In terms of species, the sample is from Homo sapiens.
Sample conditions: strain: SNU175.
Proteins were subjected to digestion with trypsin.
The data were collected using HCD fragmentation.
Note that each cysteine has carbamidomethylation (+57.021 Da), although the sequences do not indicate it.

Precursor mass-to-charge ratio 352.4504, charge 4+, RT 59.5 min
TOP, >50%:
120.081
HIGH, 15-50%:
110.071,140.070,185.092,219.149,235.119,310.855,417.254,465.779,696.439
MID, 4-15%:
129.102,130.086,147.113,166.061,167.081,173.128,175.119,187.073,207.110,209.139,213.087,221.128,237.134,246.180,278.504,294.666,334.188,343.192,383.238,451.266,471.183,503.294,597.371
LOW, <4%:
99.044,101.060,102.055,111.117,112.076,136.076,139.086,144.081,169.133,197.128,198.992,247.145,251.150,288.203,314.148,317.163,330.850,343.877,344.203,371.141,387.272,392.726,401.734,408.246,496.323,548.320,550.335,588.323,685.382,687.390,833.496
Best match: ETFVPHVTLHVK
Estimated confidence: 99%
PTMs: none
Molecular formula: C66H103N17O17
Theoretical neutral mass: 1405.7718 Da
Precursor error: +0.5 ppm
Explained intensity: 68%
Bonds covered: 9 of 11
Protein: Zinc finger protein 292 (ZNF292, O60281)
Species: Homo sapiens
Precursor neutral mass: 1405.772 Da
Order taken from the database: E1-F3
Peak identities: 102.055 = a1, 110.071 = immonium H, 120.081 = immonium F, 129.102 = y1-H2O, 130.086 = y1-NH3, 147.113 = y1, 169.133 = internal VP-CO, 197.128 = internal VP, 209.139 = internal HV-CO, 213.087 = b2-H2O, 219.149 = internal FV-CO, 235.119 = internal PH, 237.134 = internal HV, 246.180 = y2, 247.145 = internal FV, 251.150 = internal LH, 278.504 = y7+++, 310.855 = y8+++, 334.188 = internal VPH, 343.877 = y9+++, 383.238 = y3, 408.246 = y7-H2O++, 417.254 = y7++, 451.266 = internal HVTL, 465.779 = y8++, 496.323 = y4, 548.320 = internal PHVTL, 597.371 = y5, 696.439 = y6, 833.496 = y7